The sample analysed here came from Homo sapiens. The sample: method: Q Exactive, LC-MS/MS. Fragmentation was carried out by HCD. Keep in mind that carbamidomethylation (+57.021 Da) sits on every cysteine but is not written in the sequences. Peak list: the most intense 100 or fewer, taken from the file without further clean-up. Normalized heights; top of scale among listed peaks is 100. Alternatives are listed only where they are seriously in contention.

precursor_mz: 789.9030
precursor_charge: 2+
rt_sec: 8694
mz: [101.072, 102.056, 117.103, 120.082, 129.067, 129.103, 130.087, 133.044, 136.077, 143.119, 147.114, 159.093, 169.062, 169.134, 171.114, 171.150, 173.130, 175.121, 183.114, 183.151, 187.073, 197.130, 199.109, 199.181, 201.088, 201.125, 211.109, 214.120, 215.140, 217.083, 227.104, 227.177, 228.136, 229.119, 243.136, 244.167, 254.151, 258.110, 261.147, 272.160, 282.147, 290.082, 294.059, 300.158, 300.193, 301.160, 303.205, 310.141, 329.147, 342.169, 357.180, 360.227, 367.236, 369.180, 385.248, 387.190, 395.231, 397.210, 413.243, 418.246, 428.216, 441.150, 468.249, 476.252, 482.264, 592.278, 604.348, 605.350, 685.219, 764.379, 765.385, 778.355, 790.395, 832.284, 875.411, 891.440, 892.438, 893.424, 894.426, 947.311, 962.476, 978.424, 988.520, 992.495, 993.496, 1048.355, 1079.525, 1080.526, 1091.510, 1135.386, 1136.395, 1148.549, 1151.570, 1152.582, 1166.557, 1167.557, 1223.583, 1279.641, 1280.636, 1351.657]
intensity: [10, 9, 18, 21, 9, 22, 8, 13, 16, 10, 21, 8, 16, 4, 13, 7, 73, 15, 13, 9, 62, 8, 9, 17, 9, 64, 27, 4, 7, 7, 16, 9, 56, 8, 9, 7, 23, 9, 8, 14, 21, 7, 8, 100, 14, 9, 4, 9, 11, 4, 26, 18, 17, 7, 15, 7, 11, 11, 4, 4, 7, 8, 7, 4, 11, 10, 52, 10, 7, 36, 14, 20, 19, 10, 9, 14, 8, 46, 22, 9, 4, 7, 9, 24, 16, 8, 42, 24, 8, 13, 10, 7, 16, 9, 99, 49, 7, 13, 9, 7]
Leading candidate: EGLISSVECPFGGVK 0.99
Calculated mass: 1577.7759 Da
Mass error: +9.8 ppm
Bond coverage: 11 of 14
Order taken from the database: E1-G2, P10-F11, G13-V14
Matched peaks:
102.056	a1
120.082	F immonium
129.103	y1-H2O
130.087	y1-NH3
133.044	C(cam) immonium
143.119	internal GL-CO
147.114	y1
169.062	b2-H2O
171.114	internal GL
173.130	internal IS-CO
183.114	internal IS-H2O
187.073	b2
199.181	internal LI-CO
201.125	internal IS
211.109	internal VE-H2O
214.120	internal GGV
227.177	internal LI
229.119	internal VE
272.160	a3
282.147	b3-H2O
290.082	internal EC
300.158	b3
301.160	b3 M+1
303.205	y3
360.227	y4
385.248	a4
395.231	b4-H2O
413.243	b4
482.264	b5-H2O
604.348	y6
605.350	y6 M+1
764.379	y7
765.385	y7 M+1
875.411	y8-H2O
893.424	y8
894.426	y8 M+1
992.495	y9
993.496	y9 M+1
1079.525	y10
1080.526	y10 M+1
1148.549	y11-H2O
1166.557	y11
1167.557	y11 M+1
1279.641	y12
1280.636	y12 M+1